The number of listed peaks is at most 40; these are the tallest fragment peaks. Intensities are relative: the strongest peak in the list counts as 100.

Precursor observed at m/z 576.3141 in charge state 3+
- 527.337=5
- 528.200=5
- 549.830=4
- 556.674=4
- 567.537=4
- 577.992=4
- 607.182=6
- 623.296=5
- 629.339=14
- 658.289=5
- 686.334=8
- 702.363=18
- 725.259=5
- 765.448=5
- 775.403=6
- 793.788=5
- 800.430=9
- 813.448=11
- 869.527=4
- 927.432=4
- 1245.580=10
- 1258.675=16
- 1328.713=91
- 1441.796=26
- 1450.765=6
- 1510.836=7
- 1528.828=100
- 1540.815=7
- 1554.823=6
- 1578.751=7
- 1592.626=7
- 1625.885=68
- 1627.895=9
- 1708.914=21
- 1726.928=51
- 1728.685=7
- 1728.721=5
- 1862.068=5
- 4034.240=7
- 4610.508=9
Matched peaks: 527.337 -> y4; 869.527 -> y7; 629.339 -> y10++; 1328.713 -> y11; 1441.796 -> y12; 1528.828 -> y13; 1625.885 -> y14; 813.448 -> y14++; 1510.836 -> y13-H2O; 1726.928 -> p; 658.289 -> int(PSLAC(+57.02)E)
Peptide call: TPSLAC(+57.02)EVTLQPVRR
Probability: 0.99
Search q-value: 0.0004 | Observed mass: 1725.920 Da | Order not fixed by the main ion series: C6-V8, T9-Q11, P12-R15

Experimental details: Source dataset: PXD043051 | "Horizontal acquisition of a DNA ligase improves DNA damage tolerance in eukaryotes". In terms of species, the sample is from Adineta vaga. Sample conditions: material: whole animal soluble protein extract. The digest was prepared with trypsin. The spectra were recorded on timsTOF Pro.